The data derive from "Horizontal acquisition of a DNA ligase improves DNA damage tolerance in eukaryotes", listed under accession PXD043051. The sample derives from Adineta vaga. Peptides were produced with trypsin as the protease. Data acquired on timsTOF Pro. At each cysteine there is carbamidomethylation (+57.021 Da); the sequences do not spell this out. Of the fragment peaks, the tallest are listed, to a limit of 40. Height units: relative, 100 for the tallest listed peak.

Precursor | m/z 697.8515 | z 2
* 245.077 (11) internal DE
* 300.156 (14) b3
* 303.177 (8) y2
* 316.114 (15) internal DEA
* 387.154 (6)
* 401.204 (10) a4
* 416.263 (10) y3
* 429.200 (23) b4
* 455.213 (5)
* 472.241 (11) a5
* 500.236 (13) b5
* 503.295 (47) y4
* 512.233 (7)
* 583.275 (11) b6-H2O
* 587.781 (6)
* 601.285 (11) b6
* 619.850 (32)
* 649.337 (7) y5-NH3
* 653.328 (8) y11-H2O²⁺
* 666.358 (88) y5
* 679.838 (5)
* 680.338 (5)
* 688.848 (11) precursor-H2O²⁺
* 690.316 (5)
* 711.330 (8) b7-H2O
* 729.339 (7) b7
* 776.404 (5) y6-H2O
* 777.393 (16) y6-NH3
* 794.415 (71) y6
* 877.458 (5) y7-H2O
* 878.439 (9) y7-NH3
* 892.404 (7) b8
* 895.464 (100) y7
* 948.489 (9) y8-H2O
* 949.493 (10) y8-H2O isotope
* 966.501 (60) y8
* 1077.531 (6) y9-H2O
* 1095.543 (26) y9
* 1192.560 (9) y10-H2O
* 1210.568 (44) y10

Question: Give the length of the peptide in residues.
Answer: Residues: 12.

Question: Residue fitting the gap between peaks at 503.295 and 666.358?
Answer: The gap amounts to 163.063; the matching residue is tyrosine (Y) at residue mass 163.063.

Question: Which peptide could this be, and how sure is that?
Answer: ALDEATQYSLQR, probability 0.99